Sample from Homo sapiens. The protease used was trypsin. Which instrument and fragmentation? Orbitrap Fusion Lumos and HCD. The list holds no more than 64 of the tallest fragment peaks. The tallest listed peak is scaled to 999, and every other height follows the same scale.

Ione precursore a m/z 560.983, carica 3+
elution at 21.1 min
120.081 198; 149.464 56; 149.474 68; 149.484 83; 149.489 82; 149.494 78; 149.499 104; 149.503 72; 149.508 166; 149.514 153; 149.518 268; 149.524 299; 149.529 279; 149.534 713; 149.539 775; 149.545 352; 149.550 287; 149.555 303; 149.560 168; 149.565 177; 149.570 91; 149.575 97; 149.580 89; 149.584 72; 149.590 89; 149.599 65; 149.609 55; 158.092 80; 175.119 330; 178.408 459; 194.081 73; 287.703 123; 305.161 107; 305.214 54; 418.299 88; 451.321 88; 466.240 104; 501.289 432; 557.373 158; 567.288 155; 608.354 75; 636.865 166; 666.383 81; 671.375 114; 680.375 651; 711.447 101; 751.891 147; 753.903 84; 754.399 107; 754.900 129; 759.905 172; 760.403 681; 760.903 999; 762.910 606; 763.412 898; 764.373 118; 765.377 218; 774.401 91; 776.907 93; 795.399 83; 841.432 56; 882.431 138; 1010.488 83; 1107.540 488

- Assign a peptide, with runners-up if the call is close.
  [TMTpro]-LRPGASDLTGSFR [confident]

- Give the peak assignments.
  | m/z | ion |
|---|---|
| 680.375 | y6 |
| 1107.540 | y11 |
| 501.289 | b7++ |
| 175.119 | y1 |
| 120.081 | immonium F |
| 636.865 | b10++ |
| 557.373 | b2-NH3 |
| 567.288 | y5 |
| 882.431 | y8 |
| 287.703 | b2++ |
| 671.375 | b11-H2O++ |
| 305.161 | y2-NH3 |
| 466.240 | y4 |
| 711.447 | b4-NH3 |
| 418.299 | b1 |
| 795.399 | y7 |
| 1010.488 | y10 |
| 158.092 | y1-NH3 |
| 608.354 | b9++ |
| 305.214 | tag ion |

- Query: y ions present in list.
  y1, y4, y5, y6, y7, y8, y10 and y11.